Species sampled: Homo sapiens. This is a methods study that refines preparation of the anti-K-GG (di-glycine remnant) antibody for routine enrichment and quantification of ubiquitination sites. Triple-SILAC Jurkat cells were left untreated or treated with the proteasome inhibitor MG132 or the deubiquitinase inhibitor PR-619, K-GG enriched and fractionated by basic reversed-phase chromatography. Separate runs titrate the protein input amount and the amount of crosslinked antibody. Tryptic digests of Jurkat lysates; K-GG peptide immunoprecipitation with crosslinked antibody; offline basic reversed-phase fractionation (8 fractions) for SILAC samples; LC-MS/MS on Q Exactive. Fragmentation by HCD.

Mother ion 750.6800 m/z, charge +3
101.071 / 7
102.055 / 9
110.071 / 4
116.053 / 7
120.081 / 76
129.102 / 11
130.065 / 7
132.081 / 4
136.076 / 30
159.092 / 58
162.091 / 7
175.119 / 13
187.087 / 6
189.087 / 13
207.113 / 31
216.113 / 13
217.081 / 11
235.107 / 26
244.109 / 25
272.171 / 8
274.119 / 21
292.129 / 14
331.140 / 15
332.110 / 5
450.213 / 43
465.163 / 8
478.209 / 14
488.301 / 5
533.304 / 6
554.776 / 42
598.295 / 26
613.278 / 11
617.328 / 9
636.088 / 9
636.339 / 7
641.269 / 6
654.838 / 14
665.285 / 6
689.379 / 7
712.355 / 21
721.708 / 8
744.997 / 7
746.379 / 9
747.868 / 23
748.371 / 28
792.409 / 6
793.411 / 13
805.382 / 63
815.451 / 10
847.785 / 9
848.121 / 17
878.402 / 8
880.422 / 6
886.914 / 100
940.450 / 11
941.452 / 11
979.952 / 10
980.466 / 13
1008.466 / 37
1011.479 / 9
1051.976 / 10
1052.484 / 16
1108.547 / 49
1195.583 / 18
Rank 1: FSGWYDADLSPAGHEEAKRGG 99%
Modifications: none
Precursor error: +2.0 ppm
Bond coverage: 14 of 20
From protein: Phosphoglycerate mutase 1 (PGAM1, P18669)
Location: 22-42
Species: Homo sapiens
Observed mass: 2249.018 Da
Assignments: y5+ 488.301, y6+ 617.328, y7+ 746.379, y9+ 940.450, y11+ 1108.547, y11++ 554.776, y12+ 1195.583, y12++ 598.295, y13++ 654.838, y14++ 712.355, y15++ 747.868, y16++ 805.382, y17++ 886.914, y18++ 979.952, y19++ 1008.466, y20++ 1051.976, b2+ 235.107, b3+ 292.129, b4+ 478.209, b5+ 641.269, y17-NH3++ 878.402, b3-H2O+ 274.119, a2+ 207.113, a4+ 450.213, a5+ 613.278, prec-NH3+++ 744.997, int. GW-CO 216.113, int. GW 244.109, int. SGW 331.140, int. YDAD 465.163, immonium E 102.055, immonium H 110.071, immonium F 120.081, immonium Y 136.076, immonium W 159.092, y15++ 13C 748.371, y9+ 13C 941.452, y20++ 13C 1052.484